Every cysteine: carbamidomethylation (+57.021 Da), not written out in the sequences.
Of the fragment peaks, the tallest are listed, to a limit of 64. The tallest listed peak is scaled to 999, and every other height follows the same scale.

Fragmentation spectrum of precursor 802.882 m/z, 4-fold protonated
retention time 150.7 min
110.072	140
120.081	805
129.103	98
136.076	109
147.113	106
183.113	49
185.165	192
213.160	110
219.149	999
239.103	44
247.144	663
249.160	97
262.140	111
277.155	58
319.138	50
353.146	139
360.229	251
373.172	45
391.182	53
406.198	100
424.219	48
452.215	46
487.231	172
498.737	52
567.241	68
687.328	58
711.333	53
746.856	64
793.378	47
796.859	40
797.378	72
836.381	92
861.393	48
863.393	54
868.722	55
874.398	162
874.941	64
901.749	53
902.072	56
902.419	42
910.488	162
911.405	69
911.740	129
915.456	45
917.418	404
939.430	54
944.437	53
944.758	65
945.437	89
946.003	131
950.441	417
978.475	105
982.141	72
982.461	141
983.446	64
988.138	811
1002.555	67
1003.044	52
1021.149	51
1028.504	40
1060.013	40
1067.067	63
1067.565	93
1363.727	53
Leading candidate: FVLVENGGVTRWEECSNRFLETGHEDK
P(correct): 0.90
Chemical formula: C139H210N40O46S
Bond coverage: 11 of 26
Protein: Starch-binding domain-containing protein 1 (STBD1, O95210)
Protein positions: 323-349
Stretches of unproven order: G7-E13, C15-H24
Fragment annotation: {"Imm-H": 110.072, "Imm-F": 120.081, "y1-H2O": 129.103, "y1": 147.113, "int(VL-CO)": 185.165, "int(VL)": 213.160, "a2": 219.149, "b2": 247.144, "y2": 262.140, "b3": 360.229, "y3-H2O": 373.172, "y3": 391.182, "y13++": 796.859, "y21+++": 836.381, "y14++": 861.393, "y22+++": 874.398, "y8-NH3": 911.405, "y23+++": 917.418, "y24+++": 950.441, "y25+++": 988.138, "y26+++": 1021.149}

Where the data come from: Sample source (organism): Homo sapiens. Cleaved with trypsin. Fragmentation technique: HCD.